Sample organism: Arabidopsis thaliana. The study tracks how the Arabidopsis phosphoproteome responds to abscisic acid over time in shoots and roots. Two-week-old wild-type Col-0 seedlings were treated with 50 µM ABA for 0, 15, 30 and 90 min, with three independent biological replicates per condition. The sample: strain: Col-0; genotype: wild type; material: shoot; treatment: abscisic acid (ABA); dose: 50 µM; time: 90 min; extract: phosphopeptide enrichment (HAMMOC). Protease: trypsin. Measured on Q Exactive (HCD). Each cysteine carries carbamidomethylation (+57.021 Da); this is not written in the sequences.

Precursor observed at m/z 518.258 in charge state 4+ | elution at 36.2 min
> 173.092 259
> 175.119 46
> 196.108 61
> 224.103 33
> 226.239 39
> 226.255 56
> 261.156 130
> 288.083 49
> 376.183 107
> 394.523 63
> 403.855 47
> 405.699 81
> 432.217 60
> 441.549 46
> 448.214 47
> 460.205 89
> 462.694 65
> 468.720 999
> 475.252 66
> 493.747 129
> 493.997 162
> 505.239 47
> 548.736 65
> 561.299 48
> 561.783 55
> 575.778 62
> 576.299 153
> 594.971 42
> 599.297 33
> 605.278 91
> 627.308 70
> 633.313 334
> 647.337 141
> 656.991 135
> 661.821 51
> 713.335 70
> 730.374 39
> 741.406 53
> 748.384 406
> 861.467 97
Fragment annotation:
  261.156 y3 +GGK
  376.183 y4 +N(deam)
  475.252 y5 +V
  576.299 y6 +T
  647.337 y7 +A
  748.384 y8 +T
  861.467 y9 +I
  741.406 y15 2+
  594.971 y18 3+ +GDE
  633.313 y19 3+ +D
  656.991 y20 3+ +A
  173.092 b2 +TA
  548.736 b11 2+
  605.278 b12 2+ +L
  403.855 b12 3+
  661.821 b13 2+ +I
  441.549 b13 3+
  730.374 y8-H2O
  288.083 internal DGD
Matches:
  TADGDEGGKHQLITATVN(deam)GGK 99%
Modifications: deamidation on N18
Intensity explained: 50%
Bonds covered: 12 of 20
Precursor neutral mass: 2069.003 Da
Order not shown by the fragments: G4-E6, G7-Q11, G19-K21